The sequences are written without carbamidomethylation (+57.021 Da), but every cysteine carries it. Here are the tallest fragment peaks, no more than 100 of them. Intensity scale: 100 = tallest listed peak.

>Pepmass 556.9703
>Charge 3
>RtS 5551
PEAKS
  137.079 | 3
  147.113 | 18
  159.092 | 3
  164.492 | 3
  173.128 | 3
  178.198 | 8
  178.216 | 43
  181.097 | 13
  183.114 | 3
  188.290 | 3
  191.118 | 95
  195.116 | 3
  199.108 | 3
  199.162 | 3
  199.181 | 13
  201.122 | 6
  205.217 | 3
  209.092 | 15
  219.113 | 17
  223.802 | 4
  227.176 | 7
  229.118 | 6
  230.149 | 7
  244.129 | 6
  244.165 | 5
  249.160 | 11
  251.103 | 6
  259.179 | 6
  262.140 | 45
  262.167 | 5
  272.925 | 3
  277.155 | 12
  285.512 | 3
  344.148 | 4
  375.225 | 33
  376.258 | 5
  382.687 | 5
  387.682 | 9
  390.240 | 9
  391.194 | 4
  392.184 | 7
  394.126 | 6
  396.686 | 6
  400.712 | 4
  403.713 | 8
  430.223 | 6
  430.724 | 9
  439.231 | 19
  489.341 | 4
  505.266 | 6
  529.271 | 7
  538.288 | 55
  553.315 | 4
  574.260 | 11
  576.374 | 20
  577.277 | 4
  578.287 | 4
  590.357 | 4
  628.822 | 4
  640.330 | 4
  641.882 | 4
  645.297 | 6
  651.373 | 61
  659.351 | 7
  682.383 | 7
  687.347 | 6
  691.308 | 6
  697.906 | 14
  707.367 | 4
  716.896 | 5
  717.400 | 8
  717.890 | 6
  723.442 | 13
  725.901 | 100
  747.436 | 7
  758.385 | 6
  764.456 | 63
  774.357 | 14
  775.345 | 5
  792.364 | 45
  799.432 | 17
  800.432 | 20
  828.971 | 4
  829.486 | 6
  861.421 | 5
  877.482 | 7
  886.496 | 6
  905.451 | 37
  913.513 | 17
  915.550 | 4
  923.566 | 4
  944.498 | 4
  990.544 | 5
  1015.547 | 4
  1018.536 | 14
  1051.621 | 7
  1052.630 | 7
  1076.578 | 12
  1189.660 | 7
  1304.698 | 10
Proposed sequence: AFSDRNTLIIYLDK [99%]
PTMs: none | Molecular formula: C76H121N19O23 | Precursor error: +0.5 ppm | Explained intensity: 61% | Backbone bonds with an ion: 11 of 13 | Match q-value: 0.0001 | Precursor neutral mass: 1667.889 Da | Order not fixed by the main ion series: D4-R5, N6-T7
Annotated peaks: 147.11 [y1] | 262.14 [y2] | 375.23 [y3] | 538.29 [y4] | 651.37 [y5] | 764.46 [y6] | 682.38 [y11^2+] | 725.90 [y12^2+] | 799.43 [y13^2+] | 219.11 [b2] | 577.28 [b5] | 792.36 [b7] | 396.69 [b7^2+] | 905.45 [b8] | 1018.54 [b9] | 244.13 [y2-H2O] | 747.44 [y6-NH3] | 716.90 [y12-H2O^2+] | 774.36 [b7-H2O] | 775.35 [b7-NH3] | 387.68 [b7-H2O^2+] | 191.12 [a2] | 990.54 [a9] | 199.18 [internal-LI-CO] | 201.12 [internal-LD-CO] | 227.18 [internal-LI] | 229.12 [internal-LD] | 249.16 [internal-IY-CO] | 277.16 [internal-IY] | 390.24 [internal-IIY] | 392.18 [internal-YLD] | 505.27 [internal-IYLD] | 717.40 [y12-H2O^2+ iso1]

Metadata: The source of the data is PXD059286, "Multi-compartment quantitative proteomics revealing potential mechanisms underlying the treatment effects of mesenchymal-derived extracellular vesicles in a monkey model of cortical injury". Organism: Macaca mulatta. The sample: material: depleted plasma; health: cortical injury of primary motor cortex; time: 14 days after injury (before second infusion). Peptides were produced with trypsin as the protease. The spectra come from Orbitrap Fusion Lumos, and fragmentation was by HCD.